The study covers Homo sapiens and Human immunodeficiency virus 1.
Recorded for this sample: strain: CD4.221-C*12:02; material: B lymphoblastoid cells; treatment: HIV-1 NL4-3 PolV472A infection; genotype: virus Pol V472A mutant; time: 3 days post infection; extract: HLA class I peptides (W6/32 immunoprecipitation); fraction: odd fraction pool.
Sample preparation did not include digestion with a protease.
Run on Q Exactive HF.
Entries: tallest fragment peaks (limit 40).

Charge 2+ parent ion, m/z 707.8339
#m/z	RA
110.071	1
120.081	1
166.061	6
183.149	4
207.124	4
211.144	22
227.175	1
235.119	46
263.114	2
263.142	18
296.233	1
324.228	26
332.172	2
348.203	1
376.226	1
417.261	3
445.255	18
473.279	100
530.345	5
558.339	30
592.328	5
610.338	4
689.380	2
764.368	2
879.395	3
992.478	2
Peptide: TSSFLDQRFQDA
Estimated confidence: 0.90
PTMs: none; Chemical formula: C61H91N17O22; Error: +0.6 ppm; Explained intensity: 3%; Bond coverage: 3 of 11; Protein's organism: Homo sapiens; Neutral mass: 1413.653 Da; Residues whose order the peaks leave open: T1-F4, Q7-A12
Fragment assignments: 120.081 = imm(F), 764.368 = y6, 879.395 = y7, 992.478 = y8